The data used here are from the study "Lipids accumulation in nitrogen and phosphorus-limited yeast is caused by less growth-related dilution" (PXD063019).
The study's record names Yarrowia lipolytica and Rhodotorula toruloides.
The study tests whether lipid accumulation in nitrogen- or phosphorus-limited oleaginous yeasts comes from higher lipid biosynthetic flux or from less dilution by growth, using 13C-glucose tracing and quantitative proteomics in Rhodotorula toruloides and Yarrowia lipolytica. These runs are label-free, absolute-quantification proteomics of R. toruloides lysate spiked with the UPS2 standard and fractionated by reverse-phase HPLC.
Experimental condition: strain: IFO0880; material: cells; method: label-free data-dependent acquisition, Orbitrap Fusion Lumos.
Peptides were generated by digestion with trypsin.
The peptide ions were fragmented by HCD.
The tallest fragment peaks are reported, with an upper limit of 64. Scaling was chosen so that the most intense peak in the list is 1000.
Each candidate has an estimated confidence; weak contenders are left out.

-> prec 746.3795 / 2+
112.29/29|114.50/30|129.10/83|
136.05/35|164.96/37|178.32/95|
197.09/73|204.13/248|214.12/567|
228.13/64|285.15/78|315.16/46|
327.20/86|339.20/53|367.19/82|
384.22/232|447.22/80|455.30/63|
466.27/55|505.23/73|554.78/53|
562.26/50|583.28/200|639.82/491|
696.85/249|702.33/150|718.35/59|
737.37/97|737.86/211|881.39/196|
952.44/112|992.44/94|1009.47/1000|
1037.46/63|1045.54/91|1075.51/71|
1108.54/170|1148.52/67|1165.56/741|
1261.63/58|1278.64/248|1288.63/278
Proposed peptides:
1. VNLGVGAYRDNEGK (confident)
Chemical formula: C63H102N20O22 | Calculated monoisotopic mass: 1490.7478 Da | Mass error: -2.2 ppm | Matched intensity: 87% | Cleavages seen: 9 of 13 | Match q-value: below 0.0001 | Measured neutral mass: 1490.744 Da
Assignments: 1009.47 [y9], 1165.56 [y11], 214.12 [b2], 639.82 [y12++], 1288.63 [b12], 696.85 [y13++], 1278.64 [y12], 204.13 [y2], 384.22 [b4], 737.86 [precursor-NH3++], 583.28 [y11++], 1108.54 [y10], 952.44 [y8], 737.37 [precursor-H2O++], 992.44 [y9-NH3], 1045.54 [b10], 327.20 [b3], 129.10 [y1-H2O], 367.19 [b4-NH3], 447.22 [y4], 285.15 [internal NLG], 197.09 [b2-NH3], 505.23 [y9++], 1148.52 [y11-NH3], 228.13 [internal NL], 718.35 [y6], 1261.63 [y12-NH3], 466.27 [b5-NH3], 554.78 [y10++], 315.16 [y3-H2O]